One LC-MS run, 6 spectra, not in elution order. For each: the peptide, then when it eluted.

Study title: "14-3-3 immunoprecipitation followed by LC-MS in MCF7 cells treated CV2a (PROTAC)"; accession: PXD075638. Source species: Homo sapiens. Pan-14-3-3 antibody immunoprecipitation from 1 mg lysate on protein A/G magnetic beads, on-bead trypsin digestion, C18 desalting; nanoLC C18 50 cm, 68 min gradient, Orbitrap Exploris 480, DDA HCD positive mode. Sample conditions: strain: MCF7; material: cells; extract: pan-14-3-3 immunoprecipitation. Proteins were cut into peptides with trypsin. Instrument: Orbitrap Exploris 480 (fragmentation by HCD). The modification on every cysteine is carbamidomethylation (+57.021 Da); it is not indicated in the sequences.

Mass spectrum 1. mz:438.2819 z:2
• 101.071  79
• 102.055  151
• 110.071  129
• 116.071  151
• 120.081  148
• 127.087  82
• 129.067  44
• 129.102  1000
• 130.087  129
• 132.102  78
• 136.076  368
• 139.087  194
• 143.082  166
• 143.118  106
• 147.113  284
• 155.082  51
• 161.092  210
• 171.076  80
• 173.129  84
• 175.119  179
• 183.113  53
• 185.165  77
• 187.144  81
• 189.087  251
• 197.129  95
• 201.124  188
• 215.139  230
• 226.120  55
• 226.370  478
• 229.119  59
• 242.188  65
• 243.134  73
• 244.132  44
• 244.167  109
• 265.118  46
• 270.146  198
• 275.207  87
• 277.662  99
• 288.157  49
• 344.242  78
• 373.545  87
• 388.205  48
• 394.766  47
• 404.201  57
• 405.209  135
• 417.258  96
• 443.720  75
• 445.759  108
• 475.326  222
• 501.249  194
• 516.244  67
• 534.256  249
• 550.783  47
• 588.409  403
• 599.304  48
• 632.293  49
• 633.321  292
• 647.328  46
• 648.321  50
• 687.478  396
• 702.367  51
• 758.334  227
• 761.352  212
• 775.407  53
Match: STVISLKK
Probability correct: 99%
Close rivals: nothing close
Peak labels: {"y1-H2O": 129.102, "y1-NH3": 130.087, "y1": 147.113, "a2": 161.092, "b2-H2O": 171.076, "b2": 189.087, "b3-H2O": 270.146, "y2": 275.207, "b3": 288.157, "y6++": 344.242, "y7++": 394.766, "y4": 475.326, "y5": 588.409, "y6": 687.478}
RT: 15.0 min

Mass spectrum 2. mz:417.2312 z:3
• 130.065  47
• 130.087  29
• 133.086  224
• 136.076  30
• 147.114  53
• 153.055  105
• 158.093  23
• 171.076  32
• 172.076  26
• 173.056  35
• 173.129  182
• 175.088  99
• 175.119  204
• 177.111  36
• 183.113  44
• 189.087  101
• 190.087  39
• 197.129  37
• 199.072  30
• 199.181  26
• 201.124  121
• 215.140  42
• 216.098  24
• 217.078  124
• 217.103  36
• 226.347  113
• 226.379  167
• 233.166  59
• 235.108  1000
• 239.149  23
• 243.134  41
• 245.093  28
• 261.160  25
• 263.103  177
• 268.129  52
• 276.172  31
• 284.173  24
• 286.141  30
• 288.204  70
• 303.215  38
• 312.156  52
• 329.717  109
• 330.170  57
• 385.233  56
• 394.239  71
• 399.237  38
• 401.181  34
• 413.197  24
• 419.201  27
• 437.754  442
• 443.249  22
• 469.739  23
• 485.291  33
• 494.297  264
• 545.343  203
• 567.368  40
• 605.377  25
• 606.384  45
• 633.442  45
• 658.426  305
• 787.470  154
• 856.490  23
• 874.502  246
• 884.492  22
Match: DFLSELELKR
Probability correct: 99%
Close rivals: nothing close
Peak labels: {"y1-NH3": 158.093, "internal LS-CO": 173.129, "y1": 175.119, "internal LS-H2O": 183.113, "internal LS": 201.124, "internal EL-CO": 215.140, "internal FL-CO": 233.166, "a2": 235.108, "internal EL": 243.134, "b2-H2O": 245.093, "internal FL": 261.160, "b2": 263.103, "y2": 303.215, "internal LSE-H2O": 312.156, "y5++": 329.717, "internal LSE": 330.170, "y6-H2O++": 385.233, "y6++": 394.239, "y7++": 437.754, "internal LSEL": 443.249, "y8-H2O++": 485.291, "y8++": 494.297, "y4": 545.343, "y5": 658.426, "y6": 787.470, "y7-H2O": 856.490, "y7": 874.502}
RT: 64.0 min

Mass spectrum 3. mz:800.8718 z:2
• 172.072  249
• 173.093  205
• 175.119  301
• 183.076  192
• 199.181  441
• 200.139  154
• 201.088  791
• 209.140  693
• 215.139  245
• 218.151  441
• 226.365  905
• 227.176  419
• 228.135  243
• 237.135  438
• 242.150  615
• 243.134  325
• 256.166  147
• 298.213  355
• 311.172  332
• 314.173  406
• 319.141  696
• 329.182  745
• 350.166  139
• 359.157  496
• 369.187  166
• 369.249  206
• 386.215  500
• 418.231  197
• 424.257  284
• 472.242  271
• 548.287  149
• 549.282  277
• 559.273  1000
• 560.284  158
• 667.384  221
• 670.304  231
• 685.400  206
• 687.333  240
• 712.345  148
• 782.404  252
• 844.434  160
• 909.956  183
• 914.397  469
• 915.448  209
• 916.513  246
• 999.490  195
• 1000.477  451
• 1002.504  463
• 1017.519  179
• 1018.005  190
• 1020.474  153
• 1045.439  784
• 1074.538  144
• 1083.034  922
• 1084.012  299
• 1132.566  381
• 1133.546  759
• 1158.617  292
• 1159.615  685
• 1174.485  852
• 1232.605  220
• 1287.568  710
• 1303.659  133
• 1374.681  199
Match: EAILEMDSYYPNR
Probability correct: 99%
Close rivals: nothing close
Peak labels: {"a2": 173.093, "y1": 175.119, "b2-H2O": 183.076, "b2": 201.088, "internal AIL": 298.213, "b3": 314.173, "y3-NH3": 369.187, "y3": 386.215, "y4": 549.282, "b6": 687.333, "y5": 712.345, "y7": 914.397, "y8": 1045.439, "y9": 1174.485, "y10": 1287.568}
RT: 58.3 min

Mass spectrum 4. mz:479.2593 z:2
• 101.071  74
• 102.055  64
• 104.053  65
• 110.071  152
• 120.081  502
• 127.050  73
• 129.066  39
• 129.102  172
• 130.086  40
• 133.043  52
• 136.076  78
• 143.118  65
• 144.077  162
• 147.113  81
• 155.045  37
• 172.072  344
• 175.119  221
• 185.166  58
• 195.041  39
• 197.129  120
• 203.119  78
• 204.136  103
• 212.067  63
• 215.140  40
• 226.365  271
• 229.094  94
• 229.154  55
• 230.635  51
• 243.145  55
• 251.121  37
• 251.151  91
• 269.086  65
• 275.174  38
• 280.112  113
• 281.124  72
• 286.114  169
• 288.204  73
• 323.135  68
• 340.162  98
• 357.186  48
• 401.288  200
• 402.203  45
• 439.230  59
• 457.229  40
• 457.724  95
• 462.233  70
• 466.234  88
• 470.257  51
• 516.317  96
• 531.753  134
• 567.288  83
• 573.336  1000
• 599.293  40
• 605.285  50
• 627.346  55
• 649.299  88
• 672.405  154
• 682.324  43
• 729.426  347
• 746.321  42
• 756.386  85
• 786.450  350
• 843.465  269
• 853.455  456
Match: NGGGVGDILR
Probability correct: 99%
Close rivals: nothing close
Peak labels: {"a2": 144.077, "b2-NH3": 155.045, "b2": 172.072, "y1": 175.119, "b3-NH3": 212.067, "b3": 229.094, "b4-NH3": 269.086, "b4": 286.114, "y2": 288.204, "y3": 401.288, "precursor-H2O++": 470.257, "y4": 516.317, "y5": 573.336, "y6": 672.405, "y7": 729.426, "y8": 786.450, "y9": 843.465}
RT: 35.6 min

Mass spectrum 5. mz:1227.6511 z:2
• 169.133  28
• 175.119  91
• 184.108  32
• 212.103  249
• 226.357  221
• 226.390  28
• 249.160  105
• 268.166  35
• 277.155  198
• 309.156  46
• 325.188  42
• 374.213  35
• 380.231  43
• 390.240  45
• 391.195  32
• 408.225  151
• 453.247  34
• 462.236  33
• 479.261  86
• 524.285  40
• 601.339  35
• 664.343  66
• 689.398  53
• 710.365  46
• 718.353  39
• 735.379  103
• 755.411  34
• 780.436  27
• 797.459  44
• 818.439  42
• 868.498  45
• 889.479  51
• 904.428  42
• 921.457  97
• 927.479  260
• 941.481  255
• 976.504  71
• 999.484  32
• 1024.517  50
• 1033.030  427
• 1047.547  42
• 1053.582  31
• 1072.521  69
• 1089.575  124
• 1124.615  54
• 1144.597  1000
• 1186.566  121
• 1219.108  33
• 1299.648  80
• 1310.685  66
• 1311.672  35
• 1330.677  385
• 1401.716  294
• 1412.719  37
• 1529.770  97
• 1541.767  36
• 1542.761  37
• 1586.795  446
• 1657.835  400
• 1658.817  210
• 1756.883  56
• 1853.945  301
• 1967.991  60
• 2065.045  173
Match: YLLPNPVAGQAWPASAETSNLVR
Probability correct: 90%
Close rivals: nothing close
Peak labels: {"y1": 175.119, "internal PN-CO": 184.108, "internal PN": 212.103, "a2": 249.160, "internal PVA": 268.166, "b2": 277.155, "internal PNP": 309.156, "internal LPN": 325.188, "b3": 390.240, "internal PNPV": 408.225, "internal PVAGQ": 453.247, "internal PNPVA": 479.261, "internal PVAGQA": 524.285, "b5": 601.339, "y6": 689.398, "b7-NH3": 780.436, "b7": 797.459, "y7": 818.439, "b8": 868.498, "y8": 889.479, "y18++": 927.479, "y9": 976.504, "y20-NH3++": 1024.517, "y20++": 1033.030, "y10": 1047.547, "b10": 1053.582, "y21++": 1089.575, "b11": 1124.615, "y11": 1144.597, "b12": 1310.685, "y12": 1330.677, "y13": 1401.716, "y14": 1529.770, "y15": 1586.795, "y16": 1657.835, "y17": 1756.883, "y18": 1853.945, "y19": 1967.991, "y20": 2065.045}
RT: 74.4 min

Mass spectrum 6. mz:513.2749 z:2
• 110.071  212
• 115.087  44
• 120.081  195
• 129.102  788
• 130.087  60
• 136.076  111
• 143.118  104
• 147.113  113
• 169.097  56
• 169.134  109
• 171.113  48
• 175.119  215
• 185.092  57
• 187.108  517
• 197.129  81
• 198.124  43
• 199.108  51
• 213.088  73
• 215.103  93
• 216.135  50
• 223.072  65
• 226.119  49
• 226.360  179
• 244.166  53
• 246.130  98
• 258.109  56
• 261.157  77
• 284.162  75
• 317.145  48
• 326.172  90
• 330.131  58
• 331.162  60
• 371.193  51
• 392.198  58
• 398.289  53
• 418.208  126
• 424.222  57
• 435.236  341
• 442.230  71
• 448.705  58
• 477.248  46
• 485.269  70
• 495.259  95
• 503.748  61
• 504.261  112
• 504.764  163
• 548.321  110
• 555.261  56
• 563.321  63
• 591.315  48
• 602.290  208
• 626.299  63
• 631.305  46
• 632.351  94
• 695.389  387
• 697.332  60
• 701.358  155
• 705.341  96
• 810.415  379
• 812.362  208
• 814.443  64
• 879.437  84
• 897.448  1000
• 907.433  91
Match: KSDFIPYR
Probability correct: 99%
Close rivals: nothing close
Peak labels: {"immonium F": 120.081, "immonium Y": 136.076, "y1": 175.119, "b2-H2O": 198.124, "b2-NH3": 199.108, "b2": 216.135, "b3": 331.162, "y3-NH3": 418.208, "y3": 435.236, "precursor-NH3++": 504.764, "y4": 548.321, "a5": 563.321, "b5": 591.315, "y5": 695.389, "y6": 810.415, "y7-H2O": 879.437, "y7": 897.448}
RT: 26.3 min